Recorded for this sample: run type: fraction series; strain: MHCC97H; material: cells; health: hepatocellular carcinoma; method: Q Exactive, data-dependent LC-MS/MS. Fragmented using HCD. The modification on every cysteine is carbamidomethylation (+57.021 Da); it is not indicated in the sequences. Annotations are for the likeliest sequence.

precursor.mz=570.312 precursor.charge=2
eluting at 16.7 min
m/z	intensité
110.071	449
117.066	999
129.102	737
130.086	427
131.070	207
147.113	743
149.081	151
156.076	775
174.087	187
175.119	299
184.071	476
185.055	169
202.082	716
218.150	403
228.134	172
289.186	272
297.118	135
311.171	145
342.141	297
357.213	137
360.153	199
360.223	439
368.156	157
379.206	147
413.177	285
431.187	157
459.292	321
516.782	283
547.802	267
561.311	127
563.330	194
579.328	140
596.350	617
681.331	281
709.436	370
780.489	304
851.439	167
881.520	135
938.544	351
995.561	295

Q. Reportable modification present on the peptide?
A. Yes, as follows: carbamylation on the N-terminus.

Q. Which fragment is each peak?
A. y1 at 147.11 | y2 at 218.15 | y3 at 289.19 | y4 at 360.22 | y5 at 459.29 | y6 at 596.35 | y7 at 709.44 | y10 at 938.54 | y11 at 995.56 | b2 at 202.08 | b4 at 360.15 | b5 at 431.19 | b7 at 681.33 | b9 at 851.44 | y1-H2O at 129.10 | y1-NH3 at 130.09 | y6-NH3 at 579.33 | b2-H2O at 184.07 | b4-H2O at 342.14 | b5-H2O at 413.18 | a1 at 117.07 | a2 at 174.09 | precursor-H2O++ at 561.31 | int HVAA at 379.21 | imm. H at 110.07

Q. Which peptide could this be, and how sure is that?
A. [Carbamyl]-TGASALHVAAAK (confidence 0.99)

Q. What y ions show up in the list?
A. y1, y2, y3, y4, y5, y6, y7, y10 and y11.